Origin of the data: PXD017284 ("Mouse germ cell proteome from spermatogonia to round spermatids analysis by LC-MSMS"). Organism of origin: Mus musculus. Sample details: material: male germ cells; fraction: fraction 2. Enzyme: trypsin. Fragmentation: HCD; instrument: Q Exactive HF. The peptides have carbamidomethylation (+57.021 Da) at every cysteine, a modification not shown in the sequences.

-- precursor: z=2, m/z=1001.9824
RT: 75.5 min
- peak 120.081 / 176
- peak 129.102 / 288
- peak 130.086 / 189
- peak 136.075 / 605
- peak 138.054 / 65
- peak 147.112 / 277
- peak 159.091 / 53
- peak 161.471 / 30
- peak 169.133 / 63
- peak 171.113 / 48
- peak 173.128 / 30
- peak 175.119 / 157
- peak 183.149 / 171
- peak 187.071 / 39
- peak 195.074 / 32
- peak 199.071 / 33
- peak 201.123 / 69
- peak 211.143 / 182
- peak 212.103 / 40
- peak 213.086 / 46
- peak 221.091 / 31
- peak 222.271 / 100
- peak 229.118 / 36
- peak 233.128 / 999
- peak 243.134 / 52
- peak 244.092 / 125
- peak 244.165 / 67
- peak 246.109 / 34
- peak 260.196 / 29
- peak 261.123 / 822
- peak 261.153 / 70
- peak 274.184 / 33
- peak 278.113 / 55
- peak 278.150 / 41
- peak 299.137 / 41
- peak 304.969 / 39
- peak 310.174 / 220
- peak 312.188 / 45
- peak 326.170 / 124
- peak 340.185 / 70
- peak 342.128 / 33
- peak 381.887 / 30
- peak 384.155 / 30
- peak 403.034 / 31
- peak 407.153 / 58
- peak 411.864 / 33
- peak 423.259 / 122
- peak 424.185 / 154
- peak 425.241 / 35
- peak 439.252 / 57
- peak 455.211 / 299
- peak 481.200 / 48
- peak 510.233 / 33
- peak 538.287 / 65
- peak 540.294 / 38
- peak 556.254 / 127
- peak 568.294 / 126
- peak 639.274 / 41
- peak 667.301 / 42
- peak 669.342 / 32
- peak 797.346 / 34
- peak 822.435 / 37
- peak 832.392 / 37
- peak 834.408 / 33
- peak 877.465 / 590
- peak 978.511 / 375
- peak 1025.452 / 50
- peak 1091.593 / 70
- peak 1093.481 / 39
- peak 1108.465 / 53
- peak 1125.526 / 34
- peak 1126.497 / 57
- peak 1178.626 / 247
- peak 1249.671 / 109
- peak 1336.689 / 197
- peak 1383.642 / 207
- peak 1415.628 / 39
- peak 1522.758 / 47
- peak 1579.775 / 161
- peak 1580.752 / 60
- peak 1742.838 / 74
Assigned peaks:
y1-H2O 129.102
y1-NH3 130.086
immonium Y 136.075
y1 147.112
SI-CO internal 173.128
PL-CO internal 183.149
GE internal 187.071
SI internal 201.123
PL internal 211.143
YG internal 221.091
DL internal 229.118
a2 233.128
LE internal 243.134
GGE internal 244.092
SAS internal 246.109
b2 261.123
YGG internal 278.113
y2 310.174
ITP internal 312.188
PLE internal 340.185
YYG internal 384.155
YGGE internal 407.153
y3 423.259
b3 424.185
PLED internal 455.211
y4 538.287
PLEDL internal 568.294
y7 877.465
y8 978.511
b10 1025.452
y9 1091.593
b11 1126.497
y10 1178.626
y11 1249.671
y12 1336.689
y14 1522.758
y15 1579.775
y16 1742.838
Putative IDs:
#1 PYYGGESASITPLEDLYK (prob. 0.99)
Modifications: none
Elemental formula: C92H135N19O31
Monoisotopic mass: 2001.9571 Da
Mass error: -3.4 ppm
Matched intensity: 75%
Bonds covered: 13 of 17
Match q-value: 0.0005
Protein: Rab GDP dissociation inhibitor beta (Gdi2, Q61598)
Position in protein: 37-54
Species: Mus musculus
Measured neutral mass: 2001.950 Da
Residues whose order the peaks leave open: P1-Y2, G5-E6, P12-E14